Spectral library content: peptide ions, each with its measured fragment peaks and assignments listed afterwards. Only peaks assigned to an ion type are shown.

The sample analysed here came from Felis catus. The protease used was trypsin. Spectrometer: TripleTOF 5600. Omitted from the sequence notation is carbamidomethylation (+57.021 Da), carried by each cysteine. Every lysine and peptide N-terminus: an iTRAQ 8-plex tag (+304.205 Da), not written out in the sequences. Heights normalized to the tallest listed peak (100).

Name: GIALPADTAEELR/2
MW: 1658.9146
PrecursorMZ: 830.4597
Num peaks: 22
158.093 2 y1-NH3
175.120 8 y1
284.124 2 internal PAD
288.203 8 y2
305.214 4 intact tag
362.232 15 b1
417.249 3 y3
447.321 7 a2
475.313 14 b2
518.364 2 a3
546.352 20 b3
585.254 2 internal PADTAE
659.430 17 b4
718.380 16 y6
833.399 1 y7
942.568 2 b7
1001.487 31 y9
1114.556 3 y10
1114.632 1 b9
1185.629 10 y11
1298.709 2 y12
1659.913 100 prec
Assignment confidence: 99%

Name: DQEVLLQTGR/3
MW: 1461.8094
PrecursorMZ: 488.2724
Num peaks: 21
102.056 13 Imm-E
158.091 23 y1-NH3
175.119 48 y1
215.116 7 y2-NH3
232.143 12 y2
305.210 26 intact tag
316.161 9 y3-NH3
333.193 25 y3
420.235 100 b1
443.234 11 y4-H2O
461.243 47 y4
520.297 12 a2
548.294 60 b2
557.308 8 y5-NH3
574.327 77 y5
649.344 33 a3
670.393 9 y6-NH3
677.343 72 b3
687.420 54 y6
786.474 20 y7
889.504 11 b5
Assignment confidence: 99%

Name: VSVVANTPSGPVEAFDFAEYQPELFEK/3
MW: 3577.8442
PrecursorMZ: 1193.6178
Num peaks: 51
136.076 6 Imm-Y
155.080 4 internal GP
169.133 11 internal PV-CO
181.096 3 internal TP-H2O
191.117 4 internal AF-CO
197.128 6 internal PV
199.107 4 internal TP
201.087 7 internal EA
219.113 4 internal AF
227.102 13 internal PE
235.107 3 internal FD-CO
254.150 4 internal GPV
263.102 9 internal FD
292.128 5 internal YQ
305.209 10 intact tag
326.170 10 internal PVE
330.141 3 internal EAF-H2O
340.185 11 internal PEL
348.154 6 internal EAF
376.282 5 a1
383.191 4 internal GPVE
397.207 7 internal PVEA
404.277 44 b1
438.231 11 internal PSGPV
451.314 36 y1
473.298 10 b2-H2O
491.309 21 b2
567.274 15 internal PSGPVE
572.365 19 b3-H2O
580.355 21 y2
590.378 40 b3
659.298 6 internal PVEAFD
689.445 58 b4
727.420 27 y3
760.480 38 b5
840.499 13 y4
874.524 55 b6
901.430 3 y12-H2O^2+
947.573 7 a7
957.557 19 b7-H2O
969.553 4 y5
975.576 4 b7
1066.604 100 y6
1141.623 5 b9-H2O
1159.671 6 b9
1176.645 3 y7-H2O
1177.626 11 y7-NH3
1198.676 5 b10-H2O
1216.668 15 b10
1357.734 9 y8
1524.791 3 b13-NH3
Assignment confidence: 99%

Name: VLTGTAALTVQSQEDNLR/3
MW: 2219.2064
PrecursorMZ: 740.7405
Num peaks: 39
158.093 4 y1-NH3
173.128 10 internal TV-CO
175.119 22 y1
197.128 9 internal LT-H2O
201.123 5 internal TV
215.139 5 internal LT
216.098 6 internal QS
228.133 6 internal VQ
288.203 9 y2
305.209 10 intact tag
376.285 5 a1
385.220 7 y3-NH3
402.246 38 y3
404.278 48 b1
517.358 35 b2
600.393 6 b3-H2O
618.411 20 b3
628.300 4 y5-H2O
646.312 24 y5
675.428 12 b4
757.360 7 y6-NH3
758.469 16 b5-H2O
774.367 25 y6
776.481 6 b5
829.506 46 b6-H2O
844.390 4 y7-NH3
847.513 65 b6
861.403 100 y7
918.553 11 b7
971.452 19 y8-H2O
972.445 30 y8-NH3
989.458 77 y8
1031.629 19 b8
1088.534 37 y9
1114.673 11 b9-H2O
1132.685 4 b9
1172.560 5 y10-NH3
1189.574 26 y10
1302.664 4 y11
Assignment confidence: 99%

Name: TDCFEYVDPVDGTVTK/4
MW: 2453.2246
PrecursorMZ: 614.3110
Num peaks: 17
102.056 9 Imm-E
133.043 7 Imm-C(cam)
136.077 100 Imm-Y
305.211 25 intact tag
312.157 31 internal VDP
406.255 14 b1
451.315 69 y1
503.276 7 b2-H2O
521.281 44 b2
552.367 66 y2
653.329 10 a3
681.318 44 b3
828.384 9 b4
924.545 11 y6
957.443 36 b5
1120.502 10 b6
1334.566 7 b8
Assignment confidence: 99%